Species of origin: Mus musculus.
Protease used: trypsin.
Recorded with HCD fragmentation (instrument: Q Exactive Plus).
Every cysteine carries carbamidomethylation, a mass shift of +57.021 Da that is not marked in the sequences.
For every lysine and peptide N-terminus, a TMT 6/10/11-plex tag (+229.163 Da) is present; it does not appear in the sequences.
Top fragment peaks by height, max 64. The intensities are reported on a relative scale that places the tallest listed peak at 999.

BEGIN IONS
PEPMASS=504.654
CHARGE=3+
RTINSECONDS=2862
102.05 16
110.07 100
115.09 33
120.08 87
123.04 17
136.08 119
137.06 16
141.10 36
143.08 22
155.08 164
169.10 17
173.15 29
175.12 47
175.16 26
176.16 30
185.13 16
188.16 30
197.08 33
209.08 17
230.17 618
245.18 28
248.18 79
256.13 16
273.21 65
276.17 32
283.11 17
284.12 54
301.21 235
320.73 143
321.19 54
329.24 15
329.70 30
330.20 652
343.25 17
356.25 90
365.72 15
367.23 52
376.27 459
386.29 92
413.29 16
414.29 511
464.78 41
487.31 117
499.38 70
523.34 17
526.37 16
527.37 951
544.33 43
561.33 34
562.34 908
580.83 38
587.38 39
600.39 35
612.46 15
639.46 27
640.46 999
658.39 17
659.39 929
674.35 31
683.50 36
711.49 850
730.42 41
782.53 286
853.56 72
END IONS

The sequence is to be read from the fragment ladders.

The precursor ion at m/z 504.654 carries charge 3+, so its neutral mass is 1510.940 Da.

y series | from C-terminus | start H2O + H+ (19.018):
y1 376.27: +357.25 = K(+229.16)
y? 562.34: +186.07 = perhaps W, or A + D, or E + G (order unknown)
y? 659.39: +97.05 = P
y? 730.42: +71.03 = A
Remaining mass between the last y ion and MH+: 781.53 = residues not identified by this step

b ions in order from the N-terminus, measured from a proton (1.007):
b1 301.21: +300.20 = A with the terminal +229.16
b2 414.29: +113.08 = L/I
b3 527.37: +113.08 = L/I
b4 640.46: +113.09 = L/I
b5 711.49: +71.03 = A
b6 782.53: +71.04 = A
b7 853.56: +71.03 = A

Sequence with mass gaps: ALLLAAAP<186.07>K. Any L could be I.

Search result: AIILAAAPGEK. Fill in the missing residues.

- GE: calculated 186.064, observed 186.07
Whole peptide: calculated 1510.949 Da, measured 1510.940.

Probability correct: 99%
Peak annotations:
376.27	y(1)
562.34	y(3)
659.39	y(4)
330.20	y(4)++
730.42	y(5)
365.72	y(5)++
301.21	b(1)
414.29	b(2)
527.37	b(3)
640.46	b(4)
711.49	b(5)
782.53	b(6)
853.56	b(7)
487.31	y(2)-H2O
544.33	y(3)-H2O
321.19	y(4)-H2O++
273.21	a(1)
386.29	a(2)
499.38	a(3)
612.46	a(4)
683.50	a(5)
115.09	int. AA-CO
141.10	int. AP-CO
143.08	int. AA
155.08	int. PG
169.10	int. AP
185.13	int. LA
284.12	int. PGE
102.05	imm E
230.17	intact tag